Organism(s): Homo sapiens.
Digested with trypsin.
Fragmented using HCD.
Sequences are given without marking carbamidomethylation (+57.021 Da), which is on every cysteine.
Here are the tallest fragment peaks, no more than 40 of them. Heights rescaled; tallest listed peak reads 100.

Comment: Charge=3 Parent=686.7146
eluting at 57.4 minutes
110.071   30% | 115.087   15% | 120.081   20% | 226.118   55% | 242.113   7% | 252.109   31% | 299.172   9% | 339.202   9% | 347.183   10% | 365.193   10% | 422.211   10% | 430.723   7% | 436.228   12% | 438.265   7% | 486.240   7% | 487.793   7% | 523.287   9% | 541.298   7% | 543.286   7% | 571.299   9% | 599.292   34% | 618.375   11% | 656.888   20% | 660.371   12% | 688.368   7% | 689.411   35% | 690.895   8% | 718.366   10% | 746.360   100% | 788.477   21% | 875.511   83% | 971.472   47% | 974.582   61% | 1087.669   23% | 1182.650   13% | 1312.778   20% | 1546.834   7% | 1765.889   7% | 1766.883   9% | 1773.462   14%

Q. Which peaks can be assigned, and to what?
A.
110.071,Imm-H
120.081,Imm-F
226.118,int(PQ)
252.109,b2
299.172,int(NIA)
339.202,int(PQI)
347.183,b3-H2O
365.193,b3
422.211,b7++
436.228,b4
438.265,y8++
486.240,b8++
487.793,y9++
571.299,a5
599.292,b5
618.375,y5
656.888,y12++
689.411,y6
718.366,a6
746.360,b6
788.477,y7
875.511,y8
971.472,b8
974.582,y9
1087.669,y10
1312.778,y12

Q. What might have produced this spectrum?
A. HNIAYFPQIVSVAARMLK
P(correct): 99%

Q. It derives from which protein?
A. Isochorismatase domain-containing protein 2 (ISOC2, Q96AB3), residues 29 to 46.

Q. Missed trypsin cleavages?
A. 1, after R15.

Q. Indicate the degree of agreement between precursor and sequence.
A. We calculate m/z 686.7154, so the error is -1.2 ppm.